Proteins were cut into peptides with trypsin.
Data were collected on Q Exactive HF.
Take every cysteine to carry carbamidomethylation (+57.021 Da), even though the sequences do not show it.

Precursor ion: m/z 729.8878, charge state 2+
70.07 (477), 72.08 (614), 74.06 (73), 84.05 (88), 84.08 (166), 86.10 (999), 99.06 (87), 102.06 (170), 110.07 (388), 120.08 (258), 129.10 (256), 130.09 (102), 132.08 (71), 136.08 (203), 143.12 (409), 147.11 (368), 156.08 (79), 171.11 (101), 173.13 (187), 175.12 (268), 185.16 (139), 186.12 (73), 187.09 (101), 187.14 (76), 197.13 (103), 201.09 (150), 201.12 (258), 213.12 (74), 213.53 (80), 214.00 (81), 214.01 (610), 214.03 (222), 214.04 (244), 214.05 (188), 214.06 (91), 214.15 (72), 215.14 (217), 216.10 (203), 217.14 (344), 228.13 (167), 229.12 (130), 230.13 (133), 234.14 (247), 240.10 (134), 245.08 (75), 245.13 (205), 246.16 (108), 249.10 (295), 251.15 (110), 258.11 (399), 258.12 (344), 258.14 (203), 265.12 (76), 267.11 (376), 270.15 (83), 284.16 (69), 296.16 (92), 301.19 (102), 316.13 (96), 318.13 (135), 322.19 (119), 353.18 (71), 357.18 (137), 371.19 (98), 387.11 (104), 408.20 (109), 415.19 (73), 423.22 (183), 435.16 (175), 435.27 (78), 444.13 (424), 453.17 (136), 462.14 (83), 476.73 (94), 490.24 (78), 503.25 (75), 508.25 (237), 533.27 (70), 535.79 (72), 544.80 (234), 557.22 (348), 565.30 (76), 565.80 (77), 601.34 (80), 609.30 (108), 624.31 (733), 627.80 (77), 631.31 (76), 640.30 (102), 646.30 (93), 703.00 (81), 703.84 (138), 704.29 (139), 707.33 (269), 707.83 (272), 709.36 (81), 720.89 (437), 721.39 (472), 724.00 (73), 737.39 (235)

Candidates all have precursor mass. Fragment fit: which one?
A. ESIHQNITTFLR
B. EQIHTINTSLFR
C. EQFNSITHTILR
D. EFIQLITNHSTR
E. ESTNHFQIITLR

Candidate B.

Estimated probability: 0.99
Annotated peaks:
m/z 74.06: immonium T
m/z 84.05: immonium E-H2O
m/z 86.10: immonium L/I
m/z 102.06: a(1)
m/z 110.07: immonium H
m/z 120.08: immonium F
m/z 175.12: y(1)
m/z 240.10: b(2)-H2O
m/z 258.11: b(2)
m/z 322.19: y(2)
m/z 353.18: b(3)-H2O
m/z 371.19: b(3)
m/z 435.27: y(3)
m/z 490.24: b(4)-H2O
m/z 508.25: b(4)
m/z 535.79: y(9)-H2O++
m/z 544.80: y(9)++
m/z 601.34: y(10)++
m/z 609.30: b(5)
m/z 737.39: y(6)